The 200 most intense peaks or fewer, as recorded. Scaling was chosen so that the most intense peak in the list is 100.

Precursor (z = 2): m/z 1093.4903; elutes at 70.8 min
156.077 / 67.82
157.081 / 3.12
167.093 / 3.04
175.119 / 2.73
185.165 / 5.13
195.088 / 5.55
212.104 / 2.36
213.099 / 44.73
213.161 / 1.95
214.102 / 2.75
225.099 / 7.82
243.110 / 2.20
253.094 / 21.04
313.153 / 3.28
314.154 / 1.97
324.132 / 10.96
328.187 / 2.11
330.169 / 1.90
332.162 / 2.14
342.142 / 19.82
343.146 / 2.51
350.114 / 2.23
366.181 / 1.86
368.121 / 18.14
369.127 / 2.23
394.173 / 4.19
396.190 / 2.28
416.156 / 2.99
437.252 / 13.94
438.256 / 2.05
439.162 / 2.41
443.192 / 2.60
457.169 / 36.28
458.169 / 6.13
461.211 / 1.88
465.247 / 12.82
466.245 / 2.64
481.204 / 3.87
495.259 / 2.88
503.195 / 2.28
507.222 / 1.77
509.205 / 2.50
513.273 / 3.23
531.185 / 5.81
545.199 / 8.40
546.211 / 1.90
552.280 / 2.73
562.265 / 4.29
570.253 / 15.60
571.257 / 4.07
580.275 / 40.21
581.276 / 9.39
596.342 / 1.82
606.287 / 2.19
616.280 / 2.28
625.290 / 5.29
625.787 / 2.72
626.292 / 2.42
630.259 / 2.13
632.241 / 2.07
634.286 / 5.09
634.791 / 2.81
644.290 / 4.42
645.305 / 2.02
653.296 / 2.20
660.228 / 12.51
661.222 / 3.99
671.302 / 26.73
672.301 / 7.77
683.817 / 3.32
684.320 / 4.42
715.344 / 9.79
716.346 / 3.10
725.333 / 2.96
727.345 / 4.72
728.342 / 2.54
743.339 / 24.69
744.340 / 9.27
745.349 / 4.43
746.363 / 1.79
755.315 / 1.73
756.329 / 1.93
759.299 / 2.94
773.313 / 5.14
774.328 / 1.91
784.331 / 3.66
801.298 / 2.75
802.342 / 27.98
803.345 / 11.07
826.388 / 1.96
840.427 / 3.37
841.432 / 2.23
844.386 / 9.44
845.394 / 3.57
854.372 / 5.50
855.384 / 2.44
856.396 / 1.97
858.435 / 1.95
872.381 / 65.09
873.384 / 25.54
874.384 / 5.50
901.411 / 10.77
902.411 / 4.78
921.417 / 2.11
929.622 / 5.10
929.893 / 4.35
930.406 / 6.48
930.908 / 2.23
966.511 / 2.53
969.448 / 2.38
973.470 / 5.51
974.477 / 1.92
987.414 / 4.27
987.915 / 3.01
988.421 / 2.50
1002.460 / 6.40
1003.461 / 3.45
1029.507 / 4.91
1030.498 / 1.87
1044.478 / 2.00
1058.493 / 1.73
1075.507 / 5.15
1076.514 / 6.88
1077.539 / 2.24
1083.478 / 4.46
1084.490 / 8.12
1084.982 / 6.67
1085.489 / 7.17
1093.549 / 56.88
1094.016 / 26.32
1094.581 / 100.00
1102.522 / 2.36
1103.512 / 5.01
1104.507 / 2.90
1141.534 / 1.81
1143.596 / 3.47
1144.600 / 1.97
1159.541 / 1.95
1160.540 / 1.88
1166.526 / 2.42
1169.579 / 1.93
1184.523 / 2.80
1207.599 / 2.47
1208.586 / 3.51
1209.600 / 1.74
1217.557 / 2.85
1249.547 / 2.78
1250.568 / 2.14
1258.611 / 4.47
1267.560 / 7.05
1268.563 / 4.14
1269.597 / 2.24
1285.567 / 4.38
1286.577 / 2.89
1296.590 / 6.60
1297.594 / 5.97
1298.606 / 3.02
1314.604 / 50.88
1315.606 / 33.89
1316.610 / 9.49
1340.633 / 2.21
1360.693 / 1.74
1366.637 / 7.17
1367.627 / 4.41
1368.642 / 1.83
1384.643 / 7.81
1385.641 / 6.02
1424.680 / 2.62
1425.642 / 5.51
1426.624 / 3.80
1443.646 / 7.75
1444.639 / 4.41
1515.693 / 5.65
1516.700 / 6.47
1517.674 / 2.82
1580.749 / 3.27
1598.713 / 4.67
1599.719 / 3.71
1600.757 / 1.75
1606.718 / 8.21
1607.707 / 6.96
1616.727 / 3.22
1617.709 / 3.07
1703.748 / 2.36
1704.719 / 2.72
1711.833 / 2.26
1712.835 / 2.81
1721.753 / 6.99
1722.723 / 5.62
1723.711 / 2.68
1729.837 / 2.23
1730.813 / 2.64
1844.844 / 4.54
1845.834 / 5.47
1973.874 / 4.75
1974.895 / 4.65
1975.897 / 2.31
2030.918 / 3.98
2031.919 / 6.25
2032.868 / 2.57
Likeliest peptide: VIDHDYEPNTTVMTIDEGH
Match confidence: confident, 99%
PTMs: none; Elemental formula: C93H140N24O35S; Calculated mass: 2184.9634 Da; Bonds covered: 17 of 18; Taxon: Bombyx mori; Neutral mass: 2184.966 Da; Residues whose order the peaks leave open: V1-I2
Explained peaks:
  156.077 y1
  213.099 y2
  342.142 y3
  457.169 y4
  570.253 y5
  671.302 y6
  802.342 y7
  901.411 y8
  1002.460 y9
  1103.512 y10
  1217.557 y11
  1314.604 y12
  1443.646 y13
  1606.718 y14
  1721.753 y15
  987.414 y17++
  213.161 b2
  328.187 b3
  465.247 b4
  580.275 b5
  743.339 b6
  872.381 b7
  1083.478 b9
  1184.523 b10
  1285.567 b11
  1384.643 b12
  1515.693 b13
  1616.727 b14
  1844.844 b16
  1973.874 b17
  2030.918 b18
  195.088 y2-H2O
  324.132 y3-H2O
  439.162 y4-H2O
  653.296 y6-H2O
  784.331 y7-H2O
  1296.590 y12-H2O
  1425.642 y13-H2O
  1426.624 y13-NH3
  1704.719 y15-NH3
  562.265 b5-H2O
  725.333 b6-H2O
  854.372 b7-H2O
  1166.526 b10-H2O
  1267.560 b11-H2O
  634.286 b11-H2O++
  1366.637 b12-H2O
  683.817 b12-H2O++
  1598.713 b14-H2O
  185.165 a2
  437.252 a4
  552.280 a5
  715.344 a6
  844.386 a7
  1084.490 p-H2O++
  212.104 internal PN
  225.099 internal DH-CO
  253.094 internal DH
  313.153 internal PNT
  314.154 internal TVM-H2O
  330.169 internal TID
  332.162 internal TVM
  366.181 internal IDH
  368.121 internal DHD
  416.156 internal HDY
  461.211 internal MTID
  481.204 internal IDHD
  531.185 internal DHDY
  545.199 internal HDYE
  157.081 y1 isotope
  214.102 y2 isotope
  343.146 y3 isotope
  369.127 internal DHD isotope
  438.256 a4 isotope
  458.169 y4 isotope
  571.257 y5 isotope
  581.276 b5 isotope
  634.791 b11-H2O++ isotope
  672.301 y6 isotope
  684.320 b12-H2O++ isotope
  716.346 a6 isotope
  744.340 b6 isotope
  745.349 b6 2nd isotope
  803.345 y7 isotope
  845.394 a7 isotope
  873.384 b7 isotope
  874.384 b7 2nd isotope
  902.411 y8 isotope
  987.915 y17++ isotope
  988.421 y17++ 2nd isotope
  1003.461 y9 isotope
  1084.982 p-H2O++ isotope
  1085.489 p-H2O++ 2nd isotope
  1104.507 y10 isotope
  1268.563 b11-H2O isotope
  1286.577 b11 isotope
  1297.594 y12-H2O isotope
  1298.606 y12-H2O 2nd isotope
  1315.606 y12 isotope
  1316.610 y12 2nd isotope
  1385.641 b12 isotope
  1444.639 y13 isotope
  1516.700 b13 isotope
  1599.719 b14-H2O isotope
  1845.834 b16 isotope
  2031.919 b18 isotope

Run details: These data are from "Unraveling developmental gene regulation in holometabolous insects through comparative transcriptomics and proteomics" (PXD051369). Sampled organism(s): Bombyx mori. Conditions of this sample: material: whole animal; time: pupa, day 3 post-pupation; stage: pupa. The protease here was trypsin. These are HCD spectra acquired on Orbitrap Exploris 480.